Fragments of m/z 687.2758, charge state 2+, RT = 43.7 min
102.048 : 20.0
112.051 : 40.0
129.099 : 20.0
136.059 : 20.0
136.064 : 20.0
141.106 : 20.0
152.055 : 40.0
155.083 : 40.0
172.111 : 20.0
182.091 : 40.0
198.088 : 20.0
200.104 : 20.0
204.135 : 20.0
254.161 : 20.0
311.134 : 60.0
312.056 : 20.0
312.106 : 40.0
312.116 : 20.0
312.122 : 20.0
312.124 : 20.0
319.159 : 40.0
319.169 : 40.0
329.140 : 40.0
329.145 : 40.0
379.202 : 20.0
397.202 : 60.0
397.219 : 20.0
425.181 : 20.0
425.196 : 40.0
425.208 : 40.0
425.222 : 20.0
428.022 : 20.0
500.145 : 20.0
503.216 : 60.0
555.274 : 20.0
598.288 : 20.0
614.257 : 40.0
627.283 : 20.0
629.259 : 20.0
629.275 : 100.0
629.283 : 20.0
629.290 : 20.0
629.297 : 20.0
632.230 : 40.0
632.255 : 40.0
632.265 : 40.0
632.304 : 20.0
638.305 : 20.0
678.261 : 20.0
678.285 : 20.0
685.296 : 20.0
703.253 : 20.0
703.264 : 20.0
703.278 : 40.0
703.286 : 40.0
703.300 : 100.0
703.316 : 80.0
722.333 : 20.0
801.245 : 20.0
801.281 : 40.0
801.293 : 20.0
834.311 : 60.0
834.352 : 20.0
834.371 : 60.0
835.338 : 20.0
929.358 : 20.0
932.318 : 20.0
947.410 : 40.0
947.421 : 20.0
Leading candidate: QAELMAES[+79.9663]DDGK [99%]
Elemental formula: C51H85N14O26PS | Precursor mass error: +11.1 ppm | Matched intensity: 27% | Bonds covered: 6 of 11 | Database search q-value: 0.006 | From protein: ATP-dependent Clp protease proteolytic subunit (CHLRE_12g500950v5, A8IJ60) | Protein's organism: Chlamydomonas reinhardtii | Stretches of unproven order: Q1-A2, A6-D9, G11-K12
Identified fragments:
172.111: a2
182.091: b2-H2O
200.104: b2
204.135: y2
311.134: b3-H2O
312.116: b3-NH3
319.159: y3
329.145: b3
425.208: b4-NH3
503.216: y5-H3PO4
627.283: b6-NH3
632.255: y6-H3PO4
678.261: prec-H2O++
703.286: y7-H3PO4
801.281: y7
932.318: y8
947.410: y9-H3PO4

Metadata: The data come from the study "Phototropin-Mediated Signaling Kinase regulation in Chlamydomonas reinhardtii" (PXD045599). The sample was obtained from Chlamydomonas reinhardtii. Proteolytic enzyme: trypsin. Spectrometer: TripleTOF 5600.